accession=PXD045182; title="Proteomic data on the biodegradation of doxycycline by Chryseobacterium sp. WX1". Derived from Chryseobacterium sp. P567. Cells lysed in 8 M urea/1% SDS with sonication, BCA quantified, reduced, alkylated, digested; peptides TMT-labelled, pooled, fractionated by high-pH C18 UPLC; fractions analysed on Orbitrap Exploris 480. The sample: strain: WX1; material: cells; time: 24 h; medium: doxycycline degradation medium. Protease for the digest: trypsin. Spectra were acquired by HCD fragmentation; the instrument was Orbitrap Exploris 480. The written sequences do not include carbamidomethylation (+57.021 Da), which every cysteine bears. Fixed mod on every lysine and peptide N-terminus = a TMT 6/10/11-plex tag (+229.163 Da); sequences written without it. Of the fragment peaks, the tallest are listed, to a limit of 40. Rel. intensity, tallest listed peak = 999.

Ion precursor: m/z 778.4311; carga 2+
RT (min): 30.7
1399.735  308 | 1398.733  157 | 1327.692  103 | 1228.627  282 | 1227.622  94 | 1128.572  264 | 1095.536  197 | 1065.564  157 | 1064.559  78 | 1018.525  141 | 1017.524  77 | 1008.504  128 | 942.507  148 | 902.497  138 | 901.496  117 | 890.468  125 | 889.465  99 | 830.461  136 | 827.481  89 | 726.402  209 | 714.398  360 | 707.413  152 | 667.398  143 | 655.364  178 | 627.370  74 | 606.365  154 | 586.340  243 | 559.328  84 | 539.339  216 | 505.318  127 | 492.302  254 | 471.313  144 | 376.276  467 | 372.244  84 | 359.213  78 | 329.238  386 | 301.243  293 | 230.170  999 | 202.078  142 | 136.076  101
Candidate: VYYAYQYK
Reliability: 99%
Alternatives: none in contention
Chemical formula: C71[13C]8H112N12[15N]2O18
Share of listed intensity explained: 51%
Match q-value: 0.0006
Neutral mass: 1554.848 Da
Order not fixed by the main ion series: none
Annotated peaks:
m/z 376.276: y1
m/z 539.339: y2
m/z 667.398: y3
m/z 830.461: y4
m/z 901.496: y5
m/z 1064.559: y6
m/z 1227.622: y7
m/z 329.238: b1
m/z 492.302: b2
m/z 655.364: b3
m/z 726.402: b4
m/z 889.465: b5
m/z 1017.524: b6
m/z 301.243: a1
m/z 627.370: a3
m/z 136.076: imm(Y)
m/z 230.170: cleaved tag